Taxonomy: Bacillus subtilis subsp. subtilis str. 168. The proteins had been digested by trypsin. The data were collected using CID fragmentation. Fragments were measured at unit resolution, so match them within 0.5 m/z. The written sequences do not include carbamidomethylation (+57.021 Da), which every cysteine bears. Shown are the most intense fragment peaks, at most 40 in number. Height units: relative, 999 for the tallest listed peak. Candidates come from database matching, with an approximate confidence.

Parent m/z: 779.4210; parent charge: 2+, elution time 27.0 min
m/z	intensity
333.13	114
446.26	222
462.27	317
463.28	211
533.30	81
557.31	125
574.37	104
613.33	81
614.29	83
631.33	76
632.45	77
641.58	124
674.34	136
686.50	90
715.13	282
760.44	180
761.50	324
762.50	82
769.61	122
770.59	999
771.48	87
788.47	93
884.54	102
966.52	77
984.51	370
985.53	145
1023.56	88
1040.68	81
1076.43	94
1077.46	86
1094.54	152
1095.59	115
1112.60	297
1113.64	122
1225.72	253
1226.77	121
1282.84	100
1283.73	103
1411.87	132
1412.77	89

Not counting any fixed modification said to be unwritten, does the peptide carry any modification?
No modifications to list.

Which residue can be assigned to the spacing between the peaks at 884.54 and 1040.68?
The gap comes to 156.14. The residue that fits is arginine (R), residue mass 156.10.

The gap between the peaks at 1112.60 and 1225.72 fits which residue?
The gap amounts to 113.12; the matching residue is leucine or isoleucine (L/I) at residue mass 113.08.

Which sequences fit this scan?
{"EFIQRNPVQLGEK": "99%"}

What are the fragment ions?
333.13 = y3 | 446.26 = y4 | 574.37 = y5 | 632.45 = y11-H2O++ | 641.58 = y11++ | 674.34 = b5 | 715.13 = y12++ | 760.44 = a6 | 788.47 = b6 | 884.54 = y8 | 966.52 = b8-H2O | 984.51 = b8 | 985.53 = b8 isotope | 1023.56 = y9-NH3 | 1040.68 = y9 | 1094.54 = b9-H2O | 1112.60 = b9 | 1113.64 = b9 isotope | 1225.72 = b10 | 1226.77 = b10 isotope | 1282.84 = b11 | 1411.87 = b12 | 1412.77 = b12 isotope

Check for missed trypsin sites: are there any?
1 skipped, after R5.